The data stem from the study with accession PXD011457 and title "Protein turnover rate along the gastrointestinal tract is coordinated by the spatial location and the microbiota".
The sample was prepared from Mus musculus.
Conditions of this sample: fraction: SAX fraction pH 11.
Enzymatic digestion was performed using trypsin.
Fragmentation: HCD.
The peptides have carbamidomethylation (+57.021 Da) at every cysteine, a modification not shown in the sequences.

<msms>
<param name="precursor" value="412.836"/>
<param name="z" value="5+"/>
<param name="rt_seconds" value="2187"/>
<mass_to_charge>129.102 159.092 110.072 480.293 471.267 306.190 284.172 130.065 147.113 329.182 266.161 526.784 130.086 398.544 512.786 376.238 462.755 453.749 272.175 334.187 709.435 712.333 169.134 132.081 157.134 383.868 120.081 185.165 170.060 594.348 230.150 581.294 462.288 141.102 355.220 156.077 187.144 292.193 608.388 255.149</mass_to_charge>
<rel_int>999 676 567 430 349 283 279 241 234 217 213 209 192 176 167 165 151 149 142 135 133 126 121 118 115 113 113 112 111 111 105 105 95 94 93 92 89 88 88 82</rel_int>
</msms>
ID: AIRRNPDTQWITKPVHK
Estimated confidence: firm, 99%
Next best: n/a
Modified residues: none
Theoretical neutral mass: 2059.1439 Da
Protein's organism: Mus musculus
Residues the ladder does not order: A1-N5, P6-T8, W10-I11, P14-V15
Peak labels: 110.072 [imm(H)], 129.102 [y1-H2O], 130.086 [y1-NH3], 147.113 [y1], 157.134 [a2], 159.092 [imm(W)], 230.150 [internal TK], 266.161 [y2-H2O], 284.172 [y2], 306.190 [b5^2+], 334.187 [internal PVH], 355.220 [y6^2+], 453.749 [b8-H2O^2+], 462.755 [b8^2+], 480.293 [y4], 526.784 [b9^2+], 594.348 [b5-NH3], 608.388 [y5], 709.435 [y6]